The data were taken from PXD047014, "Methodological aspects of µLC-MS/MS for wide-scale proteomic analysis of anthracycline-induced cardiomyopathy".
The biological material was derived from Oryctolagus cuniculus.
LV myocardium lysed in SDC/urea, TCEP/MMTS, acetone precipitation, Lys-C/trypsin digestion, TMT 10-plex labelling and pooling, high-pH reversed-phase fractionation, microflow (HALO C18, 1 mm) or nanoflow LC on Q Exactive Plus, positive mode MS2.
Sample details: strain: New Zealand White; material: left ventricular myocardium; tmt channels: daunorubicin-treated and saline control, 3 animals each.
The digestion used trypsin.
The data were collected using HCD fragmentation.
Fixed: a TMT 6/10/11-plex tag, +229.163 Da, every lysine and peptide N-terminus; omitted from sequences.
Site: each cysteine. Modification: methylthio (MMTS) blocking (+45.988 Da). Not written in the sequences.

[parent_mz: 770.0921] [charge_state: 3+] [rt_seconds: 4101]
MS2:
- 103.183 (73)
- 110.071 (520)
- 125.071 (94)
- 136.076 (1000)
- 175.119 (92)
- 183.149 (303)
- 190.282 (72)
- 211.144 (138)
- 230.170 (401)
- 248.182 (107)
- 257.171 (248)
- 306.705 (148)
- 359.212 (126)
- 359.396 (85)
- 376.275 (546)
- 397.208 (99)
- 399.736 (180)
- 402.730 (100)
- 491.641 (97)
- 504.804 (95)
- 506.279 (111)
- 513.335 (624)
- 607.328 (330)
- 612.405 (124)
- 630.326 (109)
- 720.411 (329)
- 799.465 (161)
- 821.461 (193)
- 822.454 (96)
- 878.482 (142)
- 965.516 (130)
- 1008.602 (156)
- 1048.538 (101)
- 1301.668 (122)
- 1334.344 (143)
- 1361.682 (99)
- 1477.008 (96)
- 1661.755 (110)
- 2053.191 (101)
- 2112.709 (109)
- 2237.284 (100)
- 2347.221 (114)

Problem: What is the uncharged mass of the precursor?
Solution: The m/z less the proton mass (1.00728), all multiplied by 3, is 2307.254 Da.

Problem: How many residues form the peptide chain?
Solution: 17 residues.

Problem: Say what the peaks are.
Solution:
imm. H 110.07
imm. Y 136.08
int PI-CO 183.15
int PI 211.14
intact tag 230.17
y2++ 257.17
y3++ 306.71
b1 359.21
y1 376.28
int PIGE 397.21
y5++ 399.74
y7++ 504.80
b2 506.28
y2 513.34
b3 607.33
y3 612.41
b4 720.41
b5 821.46
b6 878.48
b7 965.52
y7 1008.60

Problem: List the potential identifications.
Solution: EFTITGSTYAPIGEVHK
Confidence: 0.99
Also possible: none close

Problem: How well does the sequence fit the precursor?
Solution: The mass error is +1.2 ppm, as the calculated m/z is 770.0912.

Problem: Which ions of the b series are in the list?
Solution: b1, b2, b3, b4, b5, b6 and b7.